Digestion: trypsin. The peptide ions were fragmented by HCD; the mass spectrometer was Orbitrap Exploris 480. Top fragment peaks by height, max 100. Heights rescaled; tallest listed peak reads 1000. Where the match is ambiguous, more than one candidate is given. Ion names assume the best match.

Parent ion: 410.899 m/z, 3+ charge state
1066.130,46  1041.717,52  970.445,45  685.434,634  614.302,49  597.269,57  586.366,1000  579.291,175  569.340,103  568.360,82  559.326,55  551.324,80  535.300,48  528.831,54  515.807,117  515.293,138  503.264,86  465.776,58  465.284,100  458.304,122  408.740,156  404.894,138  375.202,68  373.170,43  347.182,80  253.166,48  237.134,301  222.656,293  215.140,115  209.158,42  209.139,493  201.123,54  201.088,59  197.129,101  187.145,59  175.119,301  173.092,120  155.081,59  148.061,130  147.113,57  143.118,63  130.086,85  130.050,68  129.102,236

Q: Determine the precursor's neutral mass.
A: A neutral mass of 1229.675 Da follows from (m/z − 1.00728) × 3.

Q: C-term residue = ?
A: R, that is, arginine.

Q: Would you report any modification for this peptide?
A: Negative.

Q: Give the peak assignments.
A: 175.119 -> y1 | 222.656 -> y3²⁺ | 559.326 -> y4 | 408.740 -> y6²⁺ | 465.284 -> y7²⁺ | 515.807 -> y8²⁺ | 551.324 -> y9²⁺ | 201.088 -> b2 | 173.092 -> a2 | 404.894 -> parent-H2O³⁺ | 373.170 -> int(KED)

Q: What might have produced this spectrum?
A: EATLKEDLRR
Posterior probability: 0.99
Alternatives: n/a

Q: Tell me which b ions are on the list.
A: b2.

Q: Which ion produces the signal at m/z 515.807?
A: The ion y8²⁺ gives the peak at m/z 515.807; it corresponds to the last 8 residues (TLKEDLRR), charge 2+.

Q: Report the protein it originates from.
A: SUN domain-containing protein 2 (Sun2, Q8BJS4), residues 354 to 363; number of other genes with the same peptide: 1.

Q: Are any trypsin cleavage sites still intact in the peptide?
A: Missed after K5 and R9; count 2.